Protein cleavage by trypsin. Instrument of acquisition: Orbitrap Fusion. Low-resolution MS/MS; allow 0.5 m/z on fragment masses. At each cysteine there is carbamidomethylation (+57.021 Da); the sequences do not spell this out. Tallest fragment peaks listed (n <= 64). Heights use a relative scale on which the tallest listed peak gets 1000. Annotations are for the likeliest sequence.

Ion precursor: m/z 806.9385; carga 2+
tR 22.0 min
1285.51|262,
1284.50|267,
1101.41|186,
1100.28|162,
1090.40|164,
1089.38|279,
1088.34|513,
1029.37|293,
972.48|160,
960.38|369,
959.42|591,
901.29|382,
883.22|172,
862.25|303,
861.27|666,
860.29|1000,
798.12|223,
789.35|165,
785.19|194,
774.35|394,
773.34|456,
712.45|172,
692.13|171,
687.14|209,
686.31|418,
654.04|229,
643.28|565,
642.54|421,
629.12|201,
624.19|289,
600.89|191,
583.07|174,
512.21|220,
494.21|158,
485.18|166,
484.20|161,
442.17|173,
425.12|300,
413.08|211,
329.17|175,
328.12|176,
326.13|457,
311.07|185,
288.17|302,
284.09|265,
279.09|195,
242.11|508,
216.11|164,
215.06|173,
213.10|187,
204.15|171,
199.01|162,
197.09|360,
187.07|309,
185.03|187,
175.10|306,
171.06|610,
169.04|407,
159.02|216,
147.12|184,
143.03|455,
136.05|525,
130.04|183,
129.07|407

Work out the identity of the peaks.
175.10 = y1 | 288.17 = y2 | 686.31 = y8 | 773.34 = y9 | 860.29 = y10 | 959.42 = y11 | 1088.34 = y12 | 1284.50 = y14 | 643.28 = y14++ | 171.06 = b2 | 242.11 = b3 | 328.12 = y3-NH3 | 311.07 = b4-H2O | 143.03 = a2 | 798.12 = p-H2O++ | 687.14 = y8 isotope | 861.27 = y10 isotope | 960.38 = y11 isotope | 1089.38 = y12 isotope | 1285.51 = y14 isotope

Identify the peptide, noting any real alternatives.
AVASPVEVSSGGGGLGLR
Confidence in the match: confident

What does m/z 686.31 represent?
The peak at m/z 686.31 is the ion y8, which here means the last 8 residues (GGGGLGLR), charge 1+.

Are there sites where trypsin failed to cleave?
Missed sites: 0.